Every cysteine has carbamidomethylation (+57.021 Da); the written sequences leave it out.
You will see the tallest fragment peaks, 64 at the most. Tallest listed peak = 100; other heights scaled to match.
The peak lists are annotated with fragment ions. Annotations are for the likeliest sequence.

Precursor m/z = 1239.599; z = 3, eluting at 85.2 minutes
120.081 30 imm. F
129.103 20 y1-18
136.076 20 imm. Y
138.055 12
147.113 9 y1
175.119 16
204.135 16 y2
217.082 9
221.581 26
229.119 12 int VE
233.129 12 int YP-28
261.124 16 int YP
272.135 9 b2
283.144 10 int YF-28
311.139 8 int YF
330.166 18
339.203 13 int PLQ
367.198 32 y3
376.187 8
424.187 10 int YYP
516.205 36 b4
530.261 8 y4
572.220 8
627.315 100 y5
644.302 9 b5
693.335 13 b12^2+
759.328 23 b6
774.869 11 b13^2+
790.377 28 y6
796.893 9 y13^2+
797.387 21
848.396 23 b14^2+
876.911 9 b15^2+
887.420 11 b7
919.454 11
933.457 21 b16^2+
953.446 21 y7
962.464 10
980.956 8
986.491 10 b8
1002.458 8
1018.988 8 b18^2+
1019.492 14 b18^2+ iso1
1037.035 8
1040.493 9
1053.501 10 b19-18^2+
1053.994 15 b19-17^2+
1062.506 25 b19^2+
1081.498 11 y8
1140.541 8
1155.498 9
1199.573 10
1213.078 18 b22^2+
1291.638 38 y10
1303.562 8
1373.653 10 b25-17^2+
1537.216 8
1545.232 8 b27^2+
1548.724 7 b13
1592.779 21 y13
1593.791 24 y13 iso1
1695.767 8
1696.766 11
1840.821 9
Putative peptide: RDEDKDKVGNVEYFGLGNSPGFPLQYYPYYGK via the M+1 peak 90%
PTMs: none | Theoretical neutral mass: 3714.7631 Da | Intensity explained: 75% | Species: Homo sapiens

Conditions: Biological source: Homo sapiens. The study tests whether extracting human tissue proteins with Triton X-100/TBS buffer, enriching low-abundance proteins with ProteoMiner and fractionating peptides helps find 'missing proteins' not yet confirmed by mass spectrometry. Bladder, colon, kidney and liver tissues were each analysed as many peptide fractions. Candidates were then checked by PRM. Recorded for this sample: material: kidney tissue; method: LC-MS/MS, Q Exactive HF. The proteins were cleaved with trypsin. The technique used to fragment the peptides was HCD.